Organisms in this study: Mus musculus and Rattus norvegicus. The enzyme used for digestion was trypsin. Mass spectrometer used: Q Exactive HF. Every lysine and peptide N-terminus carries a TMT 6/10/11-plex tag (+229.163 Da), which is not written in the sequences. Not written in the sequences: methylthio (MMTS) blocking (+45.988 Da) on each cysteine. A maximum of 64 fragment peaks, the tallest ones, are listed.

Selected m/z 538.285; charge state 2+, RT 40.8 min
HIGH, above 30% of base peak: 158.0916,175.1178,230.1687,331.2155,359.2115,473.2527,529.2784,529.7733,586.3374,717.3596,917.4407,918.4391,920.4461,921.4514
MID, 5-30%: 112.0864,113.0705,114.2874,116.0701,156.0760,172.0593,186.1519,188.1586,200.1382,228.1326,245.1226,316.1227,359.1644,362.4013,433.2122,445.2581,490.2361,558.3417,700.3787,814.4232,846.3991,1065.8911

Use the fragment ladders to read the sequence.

The precursor at m/z 538.285 with charge 2+ has a neutral mass of 1074.555 Da.

y series (read from the C-terminus; start 19.018, water plus a proton):
y1 175.1178: +156.1000 = R
y ion 433.2122: +258.0944 = possibly E + E
y ion 490.2361: +57.0239 = G
y ion 717.3596: +227.1235 = a gap that could be A + R, or L/I + N, or Q + V
From the last y ion to the whole peptide (MH+): 358.20 = E with the terminal +229.16

b series | from N-terminus | start H+ (1.007):
b1 359.2115: +358.2042 = E with the terminal +229.16
b2 473.2527: +114.0412 = N
b3 586.3374: +113.0847 = L/I
b ion 700.3787: +114.0413 = possibly N, or G + G
b ion 814.4232: +114.0445 = N
From: last b ion; to: whole peptide (MH+ - H2O); difference: 243.13 = a gap that could be R + S

The complement of y 433.2122 lies 57.02 from b 700.3787: G
The complement of y 175.1178 lies 87.03 from b 814.4232: S

The peptide matched here is ENLGGNSR; its mass is calculated as 1074.562 Da. The mass differences alone cannot distinguish L from I.

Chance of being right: 99%
Assignments:
175.1178: y1
433.2122: y4
490.2361: y5
717.3596: y7
359.2115: b1
473.2527: b2
586.3374: b3
700.3787: b5
814.4232: b6
158.0916: y1-NH3
245.1226: y2-NH3
359.1644: y3-NH3
331.2155: a1
445.2581: a2
558.3417: a3
529.2784: prec-H2O++
529.7733: prec-NH3++
200.1382: int. NL-CO
228.1326: int. NL
316.1227: int. GGNS
112.0864: imm. R-NH3
230.1687: cleaved tag